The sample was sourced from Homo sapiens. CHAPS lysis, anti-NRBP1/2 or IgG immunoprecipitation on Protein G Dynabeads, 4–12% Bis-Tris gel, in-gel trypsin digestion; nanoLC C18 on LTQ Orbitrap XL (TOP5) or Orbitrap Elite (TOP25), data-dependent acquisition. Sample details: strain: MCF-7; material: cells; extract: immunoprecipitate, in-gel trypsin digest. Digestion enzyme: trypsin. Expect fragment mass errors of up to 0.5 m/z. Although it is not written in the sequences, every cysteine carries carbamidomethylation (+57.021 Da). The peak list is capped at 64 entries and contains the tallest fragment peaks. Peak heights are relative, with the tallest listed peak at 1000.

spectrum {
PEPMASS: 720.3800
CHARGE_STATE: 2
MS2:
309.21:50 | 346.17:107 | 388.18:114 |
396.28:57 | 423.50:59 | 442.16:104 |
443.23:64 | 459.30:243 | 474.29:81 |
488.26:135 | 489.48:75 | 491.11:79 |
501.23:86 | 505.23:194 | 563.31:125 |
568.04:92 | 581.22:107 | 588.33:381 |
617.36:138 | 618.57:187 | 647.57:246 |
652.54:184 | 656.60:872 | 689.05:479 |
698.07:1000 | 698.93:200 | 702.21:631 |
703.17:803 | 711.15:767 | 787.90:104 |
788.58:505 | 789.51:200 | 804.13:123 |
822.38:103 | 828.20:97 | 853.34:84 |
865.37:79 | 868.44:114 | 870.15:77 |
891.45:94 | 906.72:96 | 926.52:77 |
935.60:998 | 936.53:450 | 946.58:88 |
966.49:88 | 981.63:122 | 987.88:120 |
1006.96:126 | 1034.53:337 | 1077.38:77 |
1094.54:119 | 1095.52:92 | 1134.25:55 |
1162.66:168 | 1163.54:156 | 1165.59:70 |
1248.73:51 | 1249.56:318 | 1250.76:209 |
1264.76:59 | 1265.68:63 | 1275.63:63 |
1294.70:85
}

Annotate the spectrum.
* 346.17 = y3 +QAK
* 459.30 = y4 +I
* 588.33 = y5 +E
* 788.58 = y7 +SL
* 935.60 = y8 +F
* 1034.53 = y9 +V
* 1162.66 = y10 +Q
* 1249.56 = y11 +S
* 505.23 = b4
* 652.54 = b5 +F
* 981.63 = b8 +SLE
* 1094.54 = b9 +I
* 388.18 = b3-H2O
* 488.26 = b4-NH3
* 1077.38 = b9-NH3
* 1275.63 = b11-H2O
* 1265.68 = a11
* 711.15 = p-H2O++
* 789.51 = y7 isotope
* 936.53 = y8 isotope
* 1095.52 = b9 isotope
* 1163.54 = y10 isotope
* 1250.76 = y11 isotope

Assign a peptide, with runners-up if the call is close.
W(kyn)SQVFSLEIQAK
Confidence: 0.90
Next best: n/a

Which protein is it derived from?
Centriolar coiled-coil protein of 110 kDa (CCP110, O43303), residues 787 to 798.

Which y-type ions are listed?
y3, y4, y5, y7, y8, y9, y10 and y11.

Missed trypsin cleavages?
There are none.

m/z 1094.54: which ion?
m/z 1094.54 is assigned as b9, that is, the first 9 residues (WSQVFSLEI), charge 1+.